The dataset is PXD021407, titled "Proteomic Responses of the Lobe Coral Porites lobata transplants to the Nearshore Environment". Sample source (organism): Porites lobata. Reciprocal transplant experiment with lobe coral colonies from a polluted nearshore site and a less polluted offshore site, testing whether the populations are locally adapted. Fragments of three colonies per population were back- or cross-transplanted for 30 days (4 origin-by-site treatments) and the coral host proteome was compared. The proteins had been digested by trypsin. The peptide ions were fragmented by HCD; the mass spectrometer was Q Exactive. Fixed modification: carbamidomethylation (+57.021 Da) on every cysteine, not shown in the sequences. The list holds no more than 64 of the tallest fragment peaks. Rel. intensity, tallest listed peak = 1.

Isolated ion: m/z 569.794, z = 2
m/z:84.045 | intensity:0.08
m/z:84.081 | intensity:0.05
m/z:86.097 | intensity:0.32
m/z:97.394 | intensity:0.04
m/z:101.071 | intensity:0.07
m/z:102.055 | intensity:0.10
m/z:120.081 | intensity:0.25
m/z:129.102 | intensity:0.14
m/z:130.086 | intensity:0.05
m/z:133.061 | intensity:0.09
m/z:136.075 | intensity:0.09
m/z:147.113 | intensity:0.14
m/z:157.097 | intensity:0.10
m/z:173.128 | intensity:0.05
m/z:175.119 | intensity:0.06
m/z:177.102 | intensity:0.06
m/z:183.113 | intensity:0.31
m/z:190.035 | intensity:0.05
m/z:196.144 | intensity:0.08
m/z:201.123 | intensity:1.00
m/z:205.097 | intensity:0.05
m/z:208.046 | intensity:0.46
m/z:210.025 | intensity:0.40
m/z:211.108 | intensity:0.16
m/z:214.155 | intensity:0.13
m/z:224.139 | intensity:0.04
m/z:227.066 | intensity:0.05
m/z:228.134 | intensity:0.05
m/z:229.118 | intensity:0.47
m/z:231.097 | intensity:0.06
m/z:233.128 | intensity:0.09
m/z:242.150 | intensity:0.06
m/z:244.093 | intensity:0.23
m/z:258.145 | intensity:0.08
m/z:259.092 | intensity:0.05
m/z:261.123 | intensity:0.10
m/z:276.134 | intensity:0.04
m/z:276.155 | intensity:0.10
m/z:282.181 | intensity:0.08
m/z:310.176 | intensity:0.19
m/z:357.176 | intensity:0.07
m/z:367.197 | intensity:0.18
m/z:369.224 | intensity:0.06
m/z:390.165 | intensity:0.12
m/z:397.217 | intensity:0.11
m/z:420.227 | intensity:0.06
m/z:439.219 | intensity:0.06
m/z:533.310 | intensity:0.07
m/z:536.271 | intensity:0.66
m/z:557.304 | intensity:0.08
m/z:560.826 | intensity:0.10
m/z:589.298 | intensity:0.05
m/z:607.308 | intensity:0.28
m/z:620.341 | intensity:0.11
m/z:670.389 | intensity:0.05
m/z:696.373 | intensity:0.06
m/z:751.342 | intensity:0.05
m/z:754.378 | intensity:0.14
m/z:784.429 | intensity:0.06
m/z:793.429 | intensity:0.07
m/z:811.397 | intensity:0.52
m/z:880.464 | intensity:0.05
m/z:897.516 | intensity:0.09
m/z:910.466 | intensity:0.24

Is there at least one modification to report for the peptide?
No, nothing to report.

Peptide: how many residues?
10 residues in total.

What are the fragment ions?
y1 = 147.113; y2 = 276.155; y3 = 439.219; y4 = 536.271; y5 = 607.308; y6 = 754.378; y7 = 811.397; y8 = 910.466; b2 = 229.118; y1-H2O = 129.102; y1-NH3 = 130.086; y2-H2O = 258.145; y5-H2O = 589.298; b2-H2O = 211.108; b3-H2O = 310.176; b4-H2O = 367.197; a1 = 102.055; a2 = 201.123; internal-VG = 157.097; internal-GF-CO = 177.102; internal-GF = 205.097; internal-PY-CO = 233.128; internal-PY = 261.123; internal-GFA = 276.134; internal-PYE = 390.165; immonium E-H2O = 84.045; immonium K-NH3 = 84.081; immonium F = 120.081; immonium Y = 136.075

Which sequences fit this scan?
- EVVGFAPYEK, probability 0.99

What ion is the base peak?
m/z 201.123 is identified as a2, representing the first 2 residues (EV), charge 1+, minus CO.

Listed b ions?
b2.

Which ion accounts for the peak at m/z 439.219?
m/z 439.219, ion y3, the last 3 residues (YEK), charge 1+.